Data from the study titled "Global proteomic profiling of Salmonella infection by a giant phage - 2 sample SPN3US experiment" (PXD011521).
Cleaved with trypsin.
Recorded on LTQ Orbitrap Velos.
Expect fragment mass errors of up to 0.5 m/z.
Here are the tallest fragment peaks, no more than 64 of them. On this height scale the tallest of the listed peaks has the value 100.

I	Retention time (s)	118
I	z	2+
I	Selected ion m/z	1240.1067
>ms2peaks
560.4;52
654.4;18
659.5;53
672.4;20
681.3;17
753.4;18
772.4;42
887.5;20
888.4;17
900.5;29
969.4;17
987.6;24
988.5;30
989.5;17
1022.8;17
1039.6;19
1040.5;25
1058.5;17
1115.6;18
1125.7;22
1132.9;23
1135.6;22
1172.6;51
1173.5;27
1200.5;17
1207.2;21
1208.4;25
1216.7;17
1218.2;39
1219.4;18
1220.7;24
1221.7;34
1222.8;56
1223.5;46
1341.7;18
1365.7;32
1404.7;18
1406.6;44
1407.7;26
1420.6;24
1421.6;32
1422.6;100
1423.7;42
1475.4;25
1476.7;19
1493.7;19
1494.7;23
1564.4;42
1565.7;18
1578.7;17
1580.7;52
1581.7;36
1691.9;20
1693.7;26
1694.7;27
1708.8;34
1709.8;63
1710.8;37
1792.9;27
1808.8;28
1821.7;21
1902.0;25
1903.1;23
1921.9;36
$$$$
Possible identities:
1) VNTGSVLVESAGETM[Oxidation]TDIVNAVTR (0.90)
Mods: oxidation on M15
Formula: C102H175N29O40S
Calculated monoisotopic mass: 2478.2272 Da
Precursor error: -11.4 ppm
Intensity explained: 46%
Bonds covered: 13 of 23
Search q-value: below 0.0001
Measured neutral mass: 2478.199 Da
Residues the ladder does not order: V1-V6, E13-T14, N20-R24
Assigned peaks:
560.4,y5
654.4,b7-NH3
659.5,y6
753.4,b8-NH3
772.4,y7
887.5,y8
969.4,b10-NH3
988.5,y9
989.5,y9 isotope
1039.6,b11-H2O
1040.5,b11-NH3
1135.6,y10
1365.7,y12
1404.7,y13-H2O
1422.6,y13
1423.7,y13 isotope
1476.7,y14-NH3
1493.7,y14
1580.7,y15
1581.7,y15 isotope
1709.8,y16
1710.8,y16 isotope
1808.8,y17
1902.0,b19-H2O
1903.1,b19-H2O isotope
1921.9,y18